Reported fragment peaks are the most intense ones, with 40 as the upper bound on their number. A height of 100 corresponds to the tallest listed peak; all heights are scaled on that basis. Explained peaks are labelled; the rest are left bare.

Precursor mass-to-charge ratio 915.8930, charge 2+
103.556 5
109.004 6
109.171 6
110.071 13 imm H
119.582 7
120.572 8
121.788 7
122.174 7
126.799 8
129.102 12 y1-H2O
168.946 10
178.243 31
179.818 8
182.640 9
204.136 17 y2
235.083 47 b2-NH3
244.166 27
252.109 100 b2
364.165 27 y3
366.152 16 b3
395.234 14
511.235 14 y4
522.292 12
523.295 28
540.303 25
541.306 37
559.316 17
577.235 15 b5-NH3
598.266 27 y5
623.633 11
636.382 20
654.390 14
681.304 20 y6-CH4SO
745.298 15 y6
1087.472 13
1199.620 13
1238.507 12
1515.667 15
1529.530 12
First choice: NHNLDYSEIM(ox)SFC(cam)GK [0.99]
Elemental formula: C77H115N21O27S2; Calculated monoisotopic mass: 1829.7713 Da; Mass error: +0.1 ppm; Intensity explained: 46%; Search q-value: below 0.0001; Source protein: Phospho-N-acetylmuramoyl-pentapeptide-transferase (mraY, A0A2M8M9N1); Protein positions: 193-207; Protein's organism: Prevotella intermedia; Neutral mass: 1829.771 Da; Residues whose order the peaks leave open: N1-H2, L4-I9, G14-K15

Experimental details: The sample originates from Prevotella intermedia ATCC 25611 = DSM 20706. Sample details: strain: ATCC 25611; medium: brain-heart infusion and tryptic soy broth with hemin, vitamin K and cysteine; time: 24 h growth. Protease: trypsin. Analysis was carried out on Orbitrap Fusion Lumos.